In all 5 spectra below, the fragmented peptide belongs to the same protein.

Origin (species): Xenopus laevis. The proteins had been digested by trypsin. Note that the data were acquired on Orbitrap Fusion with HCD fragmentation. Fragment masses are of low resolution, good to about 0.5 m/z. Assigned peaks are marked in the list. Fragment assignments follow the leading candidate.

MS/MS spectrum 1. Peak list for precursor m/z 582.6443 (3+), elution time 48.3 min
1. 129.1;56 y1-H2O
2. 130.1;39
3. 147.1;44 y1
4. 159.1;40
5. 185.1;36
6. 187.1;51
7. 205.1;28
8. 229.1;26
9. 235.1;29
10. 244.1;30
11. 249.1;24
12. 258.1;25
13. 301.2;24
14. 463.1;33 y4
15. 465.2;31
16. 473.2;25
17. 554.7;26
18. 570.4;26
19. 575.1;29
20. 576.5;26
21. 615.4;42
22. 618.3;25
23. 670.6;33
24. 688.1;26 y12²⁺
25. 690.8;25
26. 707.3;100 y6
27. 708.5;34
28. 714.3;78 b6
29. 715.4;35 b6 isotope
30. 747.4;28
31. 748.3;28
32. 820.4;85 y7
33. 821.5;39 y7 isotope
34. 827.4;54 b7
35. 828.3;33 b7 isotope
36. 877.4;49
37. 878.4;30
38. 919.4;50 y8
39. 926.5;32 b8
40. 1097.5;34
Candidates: {"KLEEDVLVLEDQTSK": "high"}

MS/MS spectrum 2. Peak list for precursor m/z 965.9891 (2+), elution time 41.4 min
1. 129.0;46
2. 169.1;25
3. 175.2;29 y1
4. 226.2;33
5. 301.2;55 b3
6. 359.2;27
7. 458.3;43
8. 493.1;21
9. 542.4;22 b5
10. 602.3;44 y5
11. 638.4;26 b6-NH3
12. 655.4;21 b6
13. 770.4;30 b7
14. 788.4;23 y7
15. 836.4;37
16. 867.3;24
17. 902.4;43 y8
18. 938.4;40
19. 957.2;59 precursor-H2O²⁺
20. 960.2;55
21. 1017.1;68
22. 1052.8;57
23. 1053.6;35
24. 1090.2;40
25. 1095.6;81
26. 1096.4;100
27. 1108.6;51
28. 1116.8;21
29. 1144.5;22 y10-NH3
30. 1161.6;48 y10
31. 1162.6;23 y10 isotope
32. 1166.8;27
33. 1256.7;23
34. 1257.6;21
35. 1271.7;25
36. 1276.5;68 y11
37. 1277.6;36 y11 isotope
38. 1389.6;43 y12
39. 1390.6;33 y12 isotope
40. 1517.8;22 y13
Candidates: {"KATLQIDQMNADLNAER": "high"}

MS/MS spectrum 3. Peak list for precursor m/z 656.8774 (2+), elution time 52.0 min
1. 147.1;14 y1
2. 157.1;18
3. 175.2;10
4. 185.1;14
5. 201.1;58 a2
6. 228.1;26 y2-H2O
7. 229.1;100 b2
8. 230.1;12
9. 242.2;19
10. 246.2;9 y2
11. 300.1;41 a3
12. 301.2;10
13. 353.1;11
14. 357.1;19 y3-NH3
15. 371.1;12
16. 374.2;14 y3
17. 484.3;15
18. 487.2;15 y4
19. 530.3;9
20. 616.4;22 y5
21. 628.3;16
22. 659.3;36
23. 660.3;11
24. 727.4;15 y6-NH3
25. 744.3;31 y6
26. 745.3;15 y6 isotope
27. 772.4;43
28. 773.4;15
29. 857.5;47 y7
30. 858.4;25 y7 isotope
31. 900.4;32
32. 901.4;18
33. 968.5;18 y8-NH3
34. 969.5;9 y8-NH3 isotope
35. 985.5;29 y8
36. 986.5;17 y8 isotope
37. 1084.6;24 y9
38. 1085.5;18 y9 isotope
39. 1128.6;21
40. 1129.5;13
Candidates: {"VEVQLQELQVK": "high"}

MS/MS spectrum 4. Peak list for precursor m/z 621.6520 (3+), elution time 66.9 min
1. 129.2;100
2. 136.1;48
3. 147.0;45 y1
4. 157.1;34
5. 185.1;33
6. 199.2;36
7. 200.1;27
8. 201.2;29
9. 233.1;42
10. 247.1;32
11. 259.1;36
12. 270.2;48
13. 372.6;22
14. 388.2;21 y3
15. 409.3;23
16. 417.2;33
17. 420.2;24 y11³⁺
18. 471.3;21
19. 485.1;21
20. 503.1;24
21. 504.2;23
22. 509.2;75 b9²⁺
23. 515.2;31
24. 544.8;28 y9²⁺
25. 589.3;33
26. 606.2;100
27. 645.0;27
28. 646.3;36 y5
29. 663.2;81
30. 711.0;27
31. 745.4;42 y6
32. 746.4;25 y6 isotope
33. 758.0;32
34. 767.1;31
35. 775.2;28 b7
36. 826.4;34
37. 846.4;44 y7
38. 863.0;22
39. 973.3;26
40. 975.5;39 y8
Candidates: {"M(ox)DENVGLLETVEELKK": "high"}

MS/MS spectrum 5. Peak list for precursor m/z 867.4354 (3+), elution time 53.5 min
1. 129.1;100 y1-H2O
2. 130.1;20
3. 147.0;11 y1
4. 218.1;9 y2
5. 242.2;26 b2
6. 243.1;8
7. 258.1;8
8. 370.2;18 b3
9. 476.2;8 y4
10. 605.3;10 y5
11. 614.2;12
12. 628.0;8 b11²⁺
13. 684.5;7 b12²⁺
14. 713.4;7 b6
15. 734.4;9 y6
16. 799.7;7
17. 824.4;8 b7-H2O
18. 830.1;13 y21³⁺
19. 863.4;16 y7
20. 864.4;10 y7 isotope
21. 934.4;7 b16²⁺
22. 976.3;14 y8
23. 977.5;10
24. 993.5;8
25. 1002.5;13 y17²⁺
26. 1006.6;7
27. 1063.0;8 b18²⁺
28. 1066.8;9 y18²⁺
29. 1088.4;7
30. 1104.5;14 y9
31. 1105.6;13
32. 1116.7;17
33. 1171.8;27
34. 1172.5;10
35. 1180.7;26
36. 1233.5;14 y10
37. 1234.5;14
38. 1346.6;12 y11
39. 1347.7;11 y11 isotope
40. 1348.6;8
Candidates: {"LKQVEDEKNGLLEQLEEEEEAK": "high"}

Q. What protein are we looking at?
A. Myosin-9 (myh9.S, A0A1L8GGP5).